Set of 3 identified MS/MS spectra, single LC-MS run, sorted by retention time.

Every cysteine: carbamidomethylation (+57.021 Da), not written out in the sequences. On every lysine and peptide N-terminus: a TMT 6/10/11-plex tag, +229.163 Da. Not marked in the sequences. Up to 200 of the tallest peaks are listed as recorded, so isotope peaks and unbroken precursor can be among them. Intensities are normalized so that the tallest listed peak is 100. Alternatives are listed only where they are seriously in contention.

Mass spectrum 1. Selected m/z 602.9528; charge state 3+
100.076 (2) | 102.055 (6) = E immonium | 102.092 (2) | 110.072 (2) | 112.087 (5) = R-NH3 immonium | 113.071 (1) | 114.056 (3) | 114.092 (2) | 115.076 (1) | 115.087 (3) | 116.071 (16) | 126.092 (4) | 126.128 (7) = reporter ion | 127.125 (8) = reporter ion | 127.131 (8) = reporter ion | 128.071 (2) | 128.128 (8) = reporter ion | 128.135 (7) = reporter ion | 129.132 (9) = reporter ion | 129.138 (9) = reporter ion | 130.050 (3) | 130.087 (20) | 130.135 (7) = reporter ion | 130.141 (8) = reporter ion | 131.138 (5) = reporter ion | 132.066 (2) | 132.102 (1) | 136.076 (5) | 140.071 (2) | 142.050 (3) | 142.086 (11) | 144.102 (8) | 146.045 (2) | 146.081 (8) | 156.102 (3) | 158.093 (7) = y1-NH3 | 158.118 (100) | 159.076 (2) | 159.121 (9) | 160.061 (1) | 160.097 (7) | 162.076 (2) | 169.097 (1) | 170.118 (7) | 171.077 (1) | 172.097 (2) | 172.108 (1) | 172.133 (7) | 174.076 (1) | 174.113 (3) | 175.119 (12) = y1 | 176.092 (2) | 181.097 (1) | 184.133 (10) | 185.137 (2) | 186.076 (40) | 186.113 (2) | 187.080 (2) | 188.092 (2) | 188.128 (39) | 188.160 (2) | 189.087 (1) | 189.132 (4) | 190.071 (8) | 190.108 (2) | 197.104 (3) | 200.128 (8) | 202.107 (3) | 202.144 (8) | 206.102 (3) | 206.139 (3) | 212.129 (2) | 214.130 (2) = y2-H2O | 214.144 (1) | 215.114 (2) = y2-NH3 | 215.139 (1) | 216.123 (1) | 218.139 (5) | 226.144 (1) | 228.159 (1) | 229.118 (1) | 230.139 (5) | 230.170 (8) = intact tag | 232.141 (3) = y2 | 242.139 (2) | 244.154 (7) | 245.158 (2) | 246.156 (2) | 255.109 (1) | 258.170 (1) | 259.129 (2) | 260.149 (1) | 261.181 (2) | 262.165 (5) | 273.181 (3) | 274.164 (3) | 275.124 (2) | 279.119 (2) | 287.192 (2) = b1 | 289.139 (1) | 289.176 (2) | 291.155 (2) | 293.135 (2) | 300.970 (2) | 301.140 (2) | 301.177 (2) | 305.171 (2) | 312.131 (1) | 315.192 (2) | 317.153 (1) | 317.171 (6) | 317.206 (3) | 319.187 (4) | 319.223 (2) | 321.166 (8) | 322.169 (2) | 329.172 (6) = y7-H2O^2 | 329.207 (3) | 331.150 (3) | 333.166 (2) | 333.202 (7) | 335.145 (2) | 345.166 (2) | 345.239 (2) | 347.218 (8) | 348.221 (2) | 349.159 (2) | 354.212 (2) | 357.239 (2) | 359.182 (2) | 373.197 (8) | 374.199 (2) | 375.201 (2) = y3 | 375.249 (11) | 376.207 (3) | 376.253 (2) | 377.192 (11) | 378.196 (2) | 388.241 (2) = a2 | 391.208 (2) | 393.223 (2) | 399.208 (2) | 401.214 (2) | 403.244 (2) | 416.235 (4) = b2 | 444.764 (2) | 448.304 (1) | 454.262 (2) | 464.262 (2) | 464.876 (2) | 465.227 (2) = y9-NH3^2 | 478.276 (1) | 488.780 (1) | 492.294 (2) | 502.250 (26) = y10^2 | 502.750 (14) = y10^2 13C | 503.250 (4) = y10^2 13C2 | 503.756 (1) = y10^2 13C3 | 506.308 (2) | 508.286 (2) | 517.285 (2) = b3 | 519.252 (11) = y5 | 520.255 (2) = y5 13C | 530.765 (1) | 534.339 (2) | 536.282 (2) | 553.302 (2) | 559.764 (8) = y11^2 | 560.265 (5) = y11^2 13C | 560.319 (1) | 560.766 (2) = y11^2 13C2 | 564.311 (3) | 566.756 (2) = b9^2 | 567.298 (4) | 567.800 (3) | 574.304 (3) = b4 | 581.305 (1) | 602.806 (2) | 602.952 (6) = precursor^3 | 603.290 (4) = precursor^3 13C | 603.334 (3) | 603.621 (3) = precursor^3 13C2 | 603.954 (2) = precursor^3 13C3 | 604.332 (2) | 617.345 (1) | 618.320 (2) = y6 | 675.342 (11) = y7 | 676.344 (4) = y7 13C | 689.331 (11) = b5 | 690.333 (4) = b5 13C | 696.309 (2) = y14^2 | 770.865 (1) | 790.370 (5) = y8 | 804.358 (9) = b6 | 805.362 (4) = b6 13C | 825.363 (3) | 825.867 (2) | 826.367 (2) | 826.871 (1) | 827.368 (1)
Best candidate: GETGDDGRDGVGSE[+14.0157]GR - 90%
Calculated monoisotopic mass: 1805.8343 Da | Protein's organism: Mus musculus | Neutral mass: 1805.837 Da | Residues the ladder does not order: G7-R8, G12-S13

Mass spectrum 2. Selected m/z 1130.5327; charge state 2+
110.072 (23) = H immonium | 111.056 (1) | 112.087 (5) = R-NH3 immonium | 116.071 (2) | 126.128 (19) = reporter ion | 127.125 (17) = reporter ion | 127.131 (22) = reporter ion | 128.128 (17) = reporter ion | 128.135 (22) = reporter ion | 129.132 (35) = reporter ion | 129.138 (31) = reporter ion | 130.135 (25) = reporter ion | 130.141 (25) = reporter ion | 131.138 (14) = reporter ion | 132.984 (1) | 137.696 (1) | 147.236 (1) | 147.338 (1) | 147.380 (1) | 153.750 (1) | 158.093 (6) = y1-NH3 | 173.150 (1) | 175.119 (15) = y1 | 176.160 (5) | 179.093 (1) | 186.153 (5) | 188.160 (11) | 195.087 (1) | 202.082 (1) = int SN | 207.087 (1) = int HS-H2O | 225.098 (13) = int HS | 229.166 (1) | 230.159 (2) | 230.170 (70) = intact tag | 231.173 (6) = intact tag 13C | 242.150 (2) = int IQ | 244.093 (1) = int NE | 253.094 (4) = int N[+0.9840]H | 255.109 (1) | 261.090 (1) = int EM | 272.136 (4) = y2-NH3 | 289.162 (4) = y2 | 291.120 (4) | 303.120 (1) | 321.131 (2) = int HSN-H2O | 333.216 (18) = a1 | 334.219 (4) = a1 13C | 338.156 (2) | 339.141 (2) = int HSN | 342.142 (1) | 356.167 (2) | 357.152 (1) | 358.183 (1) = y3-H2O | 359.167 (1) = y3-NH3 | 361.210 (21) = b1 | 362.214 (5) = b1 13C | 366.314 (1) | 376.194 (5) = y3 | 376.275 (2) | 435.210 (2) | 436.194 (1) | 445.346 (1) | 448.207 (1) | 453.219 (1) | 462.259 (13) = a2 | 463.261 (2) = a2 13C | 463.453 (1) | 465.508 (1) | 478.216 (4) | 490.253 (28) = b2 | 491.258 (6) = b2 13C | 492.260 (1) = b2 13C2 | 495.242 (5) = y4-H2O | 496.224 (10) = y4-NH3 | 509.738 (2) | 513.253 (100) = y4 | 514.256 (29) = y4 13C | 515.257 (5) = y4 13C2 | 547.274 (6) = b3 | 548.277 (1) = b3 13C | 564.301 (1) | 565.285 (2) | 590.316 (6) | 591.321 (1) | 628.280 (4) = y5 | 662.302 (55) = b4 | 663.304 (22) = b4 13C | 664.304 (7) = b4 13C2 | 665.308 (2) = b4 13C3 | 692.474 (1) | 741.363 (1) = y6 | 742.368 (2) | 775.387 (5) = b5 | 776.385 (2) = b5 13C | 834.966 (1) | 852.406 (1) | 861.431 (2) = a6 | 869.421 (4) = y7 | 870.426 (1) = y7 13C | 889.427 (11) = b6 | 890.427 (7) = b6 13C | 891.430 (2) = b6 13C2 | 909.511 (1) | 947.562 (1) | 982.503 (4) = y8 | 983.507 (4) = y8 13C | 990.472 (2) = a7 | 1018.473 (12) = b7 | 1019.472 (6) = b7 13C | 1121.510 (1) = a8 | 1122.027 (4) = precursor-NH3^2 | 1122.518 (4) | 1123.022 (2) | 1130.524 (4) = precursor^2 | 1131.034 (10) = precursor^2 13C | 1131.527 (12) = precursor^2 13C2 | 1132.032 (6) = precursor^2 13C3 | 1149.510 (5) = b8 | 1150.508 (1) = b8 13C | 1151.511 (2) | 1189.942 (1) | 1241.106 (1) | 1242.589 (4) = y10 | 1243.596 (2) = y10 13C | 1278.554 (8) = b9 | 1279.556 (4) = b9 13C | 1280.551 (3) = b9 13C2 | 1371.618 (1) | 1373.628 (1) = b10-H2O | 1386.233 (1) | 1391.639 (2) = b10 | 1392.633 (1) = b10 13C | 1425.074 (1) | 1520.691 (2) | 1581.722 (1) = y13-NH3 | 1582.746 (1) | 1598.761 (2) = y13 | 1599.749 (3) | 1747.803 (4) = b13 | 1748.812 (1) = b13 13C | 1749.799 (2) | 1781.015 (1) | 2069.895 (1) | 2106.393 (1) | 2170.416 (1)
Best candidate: MEGDLNEMEIQLN[+0.9840]HSNR - 99%
Calculated monoisotopic mass: 2259.0463 Da | Neutral mass: 2259.051 Da | Residues the ladder does not order: none

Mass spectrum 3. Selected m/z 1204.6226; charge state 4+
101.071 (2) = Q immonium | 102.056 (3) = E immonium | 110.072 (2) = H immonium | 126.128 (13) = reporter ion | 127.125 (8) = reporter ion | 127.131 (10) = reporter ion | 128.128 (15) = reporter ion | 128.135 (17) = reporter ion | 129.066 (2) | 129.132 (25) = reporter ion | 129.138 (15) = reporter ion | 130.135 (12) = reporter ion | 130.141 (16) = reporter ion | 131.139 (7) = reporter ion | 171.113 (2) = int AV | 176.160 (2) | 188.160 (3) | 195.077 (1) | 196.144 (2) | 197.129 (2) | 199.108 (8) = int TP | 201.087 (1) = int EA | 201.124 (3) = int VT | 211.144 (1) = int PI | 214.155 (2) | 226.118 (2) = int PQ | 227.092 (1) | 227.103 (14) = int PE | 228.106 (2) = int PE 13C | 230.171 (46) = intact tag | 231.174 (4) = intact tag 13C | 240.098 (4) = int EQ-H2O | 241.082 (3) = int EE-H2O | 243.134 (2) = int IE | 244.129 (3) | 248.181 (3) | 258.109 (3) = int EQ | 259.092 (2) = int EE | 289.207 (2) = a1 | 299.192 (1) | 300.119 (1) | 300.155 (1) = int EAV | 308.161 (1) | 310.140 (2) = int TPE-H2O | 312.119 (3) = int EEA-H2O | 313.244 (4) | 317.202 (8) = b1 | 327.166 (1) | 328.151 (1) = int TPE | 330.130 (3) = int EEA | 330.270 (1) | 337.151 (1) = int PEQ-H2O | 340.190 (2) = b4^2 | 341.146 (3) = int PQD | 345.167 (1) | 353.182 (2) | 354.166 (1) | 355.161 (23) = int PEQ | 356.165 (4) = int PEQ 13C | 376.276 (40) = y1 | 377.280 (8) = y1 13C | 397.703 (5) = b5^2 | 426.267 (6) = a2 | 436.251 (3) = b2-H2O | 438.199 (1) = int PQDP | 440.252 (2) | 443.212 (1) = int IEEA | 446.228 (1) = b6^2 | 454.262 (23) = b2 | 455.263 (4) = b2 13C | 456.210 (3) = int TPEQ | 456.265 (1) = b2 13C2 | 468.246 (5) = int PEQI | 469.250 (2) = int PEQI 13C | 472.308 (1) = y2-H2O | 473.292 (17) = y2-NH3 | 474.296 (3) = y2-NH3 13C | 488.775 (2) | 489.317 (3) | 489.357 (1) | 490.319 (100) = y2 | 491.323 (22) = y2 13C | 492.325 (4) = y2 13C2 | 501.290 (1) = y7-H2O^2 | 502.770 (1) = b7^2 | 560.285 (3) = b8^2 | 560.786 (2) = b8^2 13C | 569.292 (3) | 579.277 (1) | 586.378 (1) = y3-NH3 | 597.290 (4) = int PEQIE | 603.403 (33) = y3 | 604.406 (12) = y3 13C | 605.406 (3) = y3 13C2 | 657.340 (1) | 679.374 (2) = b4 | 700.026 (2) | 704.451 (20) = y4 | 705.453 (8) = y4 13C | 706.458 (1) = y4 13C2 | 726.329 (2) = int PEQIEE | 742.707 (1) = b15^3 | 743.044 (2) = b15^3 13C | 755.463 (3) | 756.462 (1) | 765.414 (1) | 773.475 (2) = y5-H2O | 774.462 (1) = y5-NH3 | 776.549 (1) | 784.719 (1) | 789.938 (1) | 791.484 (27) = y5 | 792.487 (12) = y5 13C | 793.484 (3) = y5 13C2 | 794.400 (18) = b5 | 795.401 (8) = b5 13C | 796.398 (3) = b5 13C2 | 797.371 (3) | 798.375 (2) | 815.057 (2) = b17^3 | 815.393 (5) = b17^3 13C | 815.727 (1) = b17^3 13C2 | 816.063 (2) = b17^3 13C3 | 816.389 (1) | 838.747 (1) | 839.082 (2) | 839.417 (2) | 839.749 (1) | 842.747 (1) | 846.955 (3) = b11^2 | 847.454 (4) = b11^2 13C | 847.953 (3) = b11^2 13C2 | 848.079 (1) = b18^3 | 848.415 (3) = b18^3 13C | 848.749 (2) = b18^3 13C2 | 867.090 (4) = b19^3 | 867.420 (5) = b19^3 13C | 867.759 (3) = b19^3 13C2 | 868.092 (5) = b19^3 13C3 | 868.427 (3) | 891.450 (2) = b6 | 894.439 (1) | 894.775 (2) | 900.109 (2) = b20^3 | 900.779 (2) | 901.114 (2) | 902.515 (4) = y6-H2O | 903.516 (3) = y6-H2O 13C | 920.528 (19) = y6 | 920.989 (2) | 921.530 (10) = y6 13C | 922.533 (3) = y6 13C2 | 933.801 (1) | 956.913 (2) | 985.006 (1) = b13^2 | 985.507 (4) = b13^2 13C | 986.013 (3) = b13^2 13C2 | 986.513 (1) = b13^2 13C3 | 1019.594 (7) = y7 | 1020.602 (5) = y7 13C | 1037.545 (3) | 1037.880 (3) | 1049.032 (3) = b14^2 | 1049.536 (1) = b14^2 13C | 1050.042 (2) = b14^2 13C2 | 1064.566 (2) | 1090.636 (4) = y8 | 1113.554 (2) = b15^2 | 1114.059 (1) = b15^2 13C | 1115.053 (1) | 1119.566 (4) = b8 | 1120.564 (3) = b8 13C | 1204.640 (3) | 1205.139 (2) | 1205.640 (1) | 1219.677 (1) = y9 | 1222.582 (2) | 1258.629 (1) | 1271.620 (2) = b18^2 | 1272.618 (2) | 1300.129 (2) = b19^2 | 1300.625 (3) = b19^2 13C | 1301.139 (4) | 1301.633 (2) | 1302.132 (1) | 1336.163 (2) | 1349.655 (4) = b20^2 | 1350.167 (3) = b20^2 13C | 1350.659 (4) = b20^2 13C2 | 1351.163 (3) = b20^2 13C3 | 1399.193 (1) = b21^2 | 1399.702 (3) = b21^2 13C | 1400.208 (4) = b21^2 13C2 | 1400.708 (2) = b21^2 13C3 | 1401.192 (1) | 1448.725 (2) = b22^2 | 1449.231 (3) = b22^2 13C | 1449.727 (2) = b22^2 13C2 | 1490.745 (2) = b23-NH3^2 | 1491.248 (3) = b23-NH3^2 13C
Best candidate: SHPQDPIDTKDFEQECGVGVVVTPEQIEEAVESTINK picked at isotope +3 - 98%
Calculated monoisotopic mass: 4811.4420 Da | Protein's organism: Mus musculus | Neutral mass: 4814.461 Da (M+3 peak) | Residues the ladder does not order: P3-Q4, T9-D11, F12-E13, C16-G17, T23-E28

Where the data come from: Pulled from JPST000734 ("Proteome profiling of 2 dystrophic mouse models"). The sample material stems from Mus musculus. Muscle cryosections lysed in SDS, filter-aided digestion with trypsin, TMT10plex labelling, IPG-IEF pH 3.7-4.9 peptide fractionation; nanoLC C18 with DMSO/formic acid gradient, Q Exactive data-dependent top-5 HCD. Sample details: strain: C57BL/6 background; material: tibialis anterior muscle; health: mixed: healthy and Duchenne muscular dystrophy models; multiplexed genotypes: wild type, mdx, mdx52 (3 mice each); fraction: IEF fraction 23. Digest: trypsin. The fragmentation method was HCD, and the measurements were made on Q Exactive.